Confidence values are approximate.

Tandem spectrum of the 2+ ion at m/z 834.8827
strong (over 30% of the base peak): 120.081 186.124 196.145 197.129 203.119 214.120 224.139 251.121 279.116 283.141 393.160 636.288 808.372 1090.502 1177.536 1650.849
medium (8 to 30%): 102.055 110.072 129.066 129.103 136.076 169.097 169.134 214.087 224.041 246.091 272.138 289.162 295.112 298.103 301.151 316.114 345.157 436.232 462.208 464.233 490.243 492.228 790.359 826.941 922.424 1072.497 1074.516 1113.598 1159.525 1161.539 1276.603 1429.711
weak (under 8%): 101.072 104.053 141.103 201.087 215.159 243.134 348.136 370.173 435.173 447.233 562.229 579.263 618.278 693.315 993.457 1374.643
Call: FMNVSPANPGW(+31.99)FNR, strong
Calculated mass: 1667.7515 Da | Bonds covered: 9 of 13 | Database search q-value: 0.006 | Protein match: Transketolase (tkt, P45694) | Residues: 45-58 | Order not shown by the fragments: F1-M2, P9-W11, N13-R14
Matched peaks: M immonium at 104.053, F immonium at 120.081, PA-CO internal at 141.103, PA internal at 169.097, NV-CO internal at 186.124, NV internal at 214.120, MN internal at 246.091, a2 at 251.121, y2-NH3 at 272.138, b2 at 279.116, PAN internal at 283.141, y2 at 289.162, NVS internal at 301.151, MNV internal at 345.157, SPAN internal at 370.173, b3 at 393.160, y3 at 436.232, a4 at 464.233, b4 at 492.228, b5-NH3 at 562.229, b5 at 579.263, y4-H2O at 636.288, y6 at 808.372, y7 at 922.424, y8 at 993.457, y9 at 1090.502, y10-H2O at 1159.525, y10 at 1177.536, y11 at 1276.603

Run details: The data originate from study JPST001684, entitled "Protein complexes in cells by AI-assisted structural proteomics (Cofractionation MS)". Species: Bacillus subtilis subsp. subtilis str. 168. The sample: strain: 168. Peptides were generated by digestion with trypsin. The experiment used Q Exactive as its mass spectrometer.